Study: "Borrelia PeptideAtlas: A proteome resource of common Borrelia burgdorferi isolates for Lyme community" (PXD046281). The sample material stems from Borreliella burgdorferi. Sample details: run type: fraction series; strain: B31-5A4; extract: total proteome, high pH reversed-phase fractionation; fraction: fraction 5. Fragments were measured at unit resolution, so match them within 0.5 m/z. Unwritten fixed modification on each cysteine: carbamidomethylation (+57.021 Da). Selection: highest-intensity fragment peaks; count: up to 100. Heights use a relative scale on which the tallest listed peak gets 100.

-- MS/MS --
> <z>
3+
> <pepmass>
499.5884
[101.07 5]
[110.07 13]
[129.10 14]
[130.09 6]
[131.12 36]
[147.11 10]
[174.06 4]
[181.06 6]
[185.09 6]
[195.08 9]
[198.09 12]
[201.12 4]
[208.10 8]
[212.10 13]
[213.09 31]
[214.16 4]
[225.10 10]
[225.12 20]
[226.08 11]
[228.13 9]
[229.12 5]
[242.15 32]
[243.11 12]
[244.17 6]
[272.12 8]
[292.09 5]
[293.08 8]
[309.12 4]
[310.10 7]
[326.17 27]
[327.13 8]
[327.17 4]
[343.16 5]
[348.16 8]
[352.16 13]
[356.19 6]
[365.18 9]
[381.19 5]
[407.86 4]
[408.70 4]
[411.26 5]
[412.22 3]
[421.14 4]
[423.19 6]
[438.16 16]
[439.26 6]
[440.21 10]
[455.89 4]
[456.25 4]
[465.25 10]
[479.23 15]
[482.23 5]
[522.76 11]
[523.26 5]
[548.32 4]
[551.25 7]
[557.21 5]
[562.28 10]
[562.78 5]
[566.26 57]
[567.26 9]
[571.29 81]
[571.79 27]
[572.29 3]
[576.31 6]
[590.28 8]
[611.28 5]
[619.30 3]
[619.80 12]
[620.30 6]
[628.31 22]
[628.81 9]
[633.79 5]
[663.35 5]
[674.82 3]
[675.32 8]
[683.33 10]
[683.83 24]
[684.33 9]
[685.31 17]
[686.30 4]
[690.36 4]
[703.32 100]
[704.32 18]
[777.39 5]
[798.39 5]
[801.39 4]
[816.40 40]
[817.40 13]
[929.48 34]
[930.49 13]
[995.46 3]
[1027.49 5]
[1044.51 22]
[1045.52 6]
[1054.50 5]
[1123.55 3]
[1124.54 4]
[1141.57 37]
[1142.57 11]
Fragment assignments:
147.11,y1 +K
131.12,y2++ +N
619.30,y5 +LMN
1027.49,y8 +KLS[+79.9663]
571.29,y9++ +I
628.31,y10++ +N
242.15,b2 +[+42.0106]-AK
356.19,b3 +N
675.32,b11++
129.10,y1-H2O
801.39,y7-H3PO4
929.48,y8-H3PO4
465.25,y8-H3PO4++
225.12,b2-NH3
930.49,y8-H3PO4 13C
Peptide matches:
#1 [+42.0106]-AKNIKLS[+79.9663]LMNNK at M+1 (tentative)
#2 [+42.0106]-AKNIKLS[+79.9663]LMN[+0.9840]NK (doubtful)
#3 [+42.0106]-AKN[+0.9840]IKLS[+79.9663]LMNNK (doubtful)
Precursor neutral mass: 1495.743 Da (M+1 peak)